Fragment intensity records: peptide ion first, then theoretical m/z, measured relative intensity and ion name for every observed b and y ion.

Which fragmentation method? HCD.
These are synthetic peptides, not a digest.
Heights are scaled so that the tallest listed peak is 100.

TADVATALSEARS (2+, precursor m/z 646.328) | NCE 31
173.092 32 b2
262.151 3 y2
288.119 100 b3
333.188 14 y3
387.187 17 b4
458.225 11 b5
462.231 9 y4
549.263 37 y5
559.272 3 b6
630.309 2 b7
662.347 39 y6
733.384 39 y7
834.432 75 y8
905.469 89 y9
1004.537 16 y10
1119.564 28 y11
1190.601 1 y12

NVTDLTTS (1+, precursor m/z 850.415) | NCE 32
207.098 5 y2
214.119 100 b2
315.166 30 b3
430.193 84 b4
543.277 27 b5
644.325 15 b6

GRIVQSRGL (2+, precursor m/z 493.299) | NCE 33
132.102 12 y1
189.123 28 y2
214.130 36 b2
327.214 8 b3
345.224 4 y3
399.241 56 b7^2+
426.282 28 b4
427.751 16 b8^2+
432.257 28 y4
464.788 8 y8^2+
554.341 40 b5
560.315 64 y5
641.373 24 b6
659.383 100 y6
772.468 92 y7

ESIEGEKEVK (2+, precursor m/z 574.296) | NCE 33
147.113 41 y1
217.082 29 b2
246.181 37 y2
330.166 8 b3
375.224 7 y3
409.716 7 y7^2+
466.258 21 y8^2+
503.319 16 y4
509.774 18 y9^2+
632.361 7 y5
689.383 91 y6
773.368 4 b7
818.425 100 y7
902.410 18 b8
931.509 26 y8
1001.479 6 b9
1018.542 8 y9

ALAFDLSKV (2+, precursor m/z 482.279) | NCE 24
118.086 3 y1
185.128 49 b2
246.181 4 y2
256.166 16 b3
333.213 5 y3
390.219 4 y7^2+
403.234 2 b4
423.740 3 b8^2+
446.297 5 y4
446.761 5 y8^2+
518.261 2 b5
561.324 17 y5
631.345 2 b6
708.393 33 y6
718.377 2 b7
779.430 100 y7
846.472 3 b8
892.514 3 y8

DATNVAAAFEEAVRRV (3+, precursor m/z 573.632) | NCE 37
187.071 16 b2
274.187 2 y2
288.119 4 b3
300.701 3 y5^2+
365.222 5 y6^2+
402.162 3 b4
501.230 3 b5
503.277 4 y8^2+
538.796 12 y9^2+
574.315 33 y10^2+
600.394 2 y5
609.833 100 y11^2+
659.367 34 y12^2+
716.389 29 y13^2+
766.913 23 y14^2+
1147.622 1 y10

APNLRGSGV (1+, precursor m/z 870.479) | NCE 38
169.097 37 b2
175.108 6 y2
283.140 100 b3
319.161 5 y4
396.224 48 b4
475.262 24 y5
552.325 67 b5
588.346 24 y6
609.347 8 b6
696.379 7 b7
702.389 12 y7
753.400 21 b8
799.442 17 y8

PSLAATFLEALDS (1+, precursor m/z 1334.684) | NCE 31
185.092 27 b2
298.176 60 b3
369.213 100 b4
440.250 67 b5
541.298 60 b6
688.366 68 b7
801.451 46 b8
930.493 55 b9
1001.530 55 b10

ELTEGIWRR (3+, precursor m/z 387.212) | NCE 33
175.119 31 y1
259.153 4 y3^2+
315.695 4 y4^2+
331.220 2 y2
344.206 76 y5^2+
408.727 51 y6^2+
459.251 100 y7^2+
515.793 7 y8^2+
517.299 6 y3
687.405 5 y5

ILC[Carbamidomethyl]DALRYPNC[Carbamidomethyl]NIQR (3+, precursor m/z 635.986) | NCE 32
175.119 8 y1
227.175 10 b2
303.178 2 y2
387.206 1 b3
416.262 1 y3
451.219 2 y7^2+
530.305 2 y4
610.801 6 y9^2+
667.343 8 y10^2+
690.335 2 y5
702.862 34 y11^2+
760.375 33 y12^2+
804.378 2 y6
840.391 100 y13^2+
842.455 1 b7
896.933 26 y14^2+
901.431 7 y7
1064.494 4 y8

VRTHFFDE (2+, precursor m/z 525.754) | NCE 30
148.060 13 y1
247.645 6 b4^2+
256.177 4 b2
263.087 24 y2
321.180 48 b5^2+
357.224 3 b3
394.714 20 b6^2+
410.156 15 y3
452.227 100 b7^2+
494.283 68 b4
557.224 4 y4
641.352 51 b5
694.283 2 y5
788.420 14 b6
795.331 2 y6
903.447 10 b7
951.432 1 y7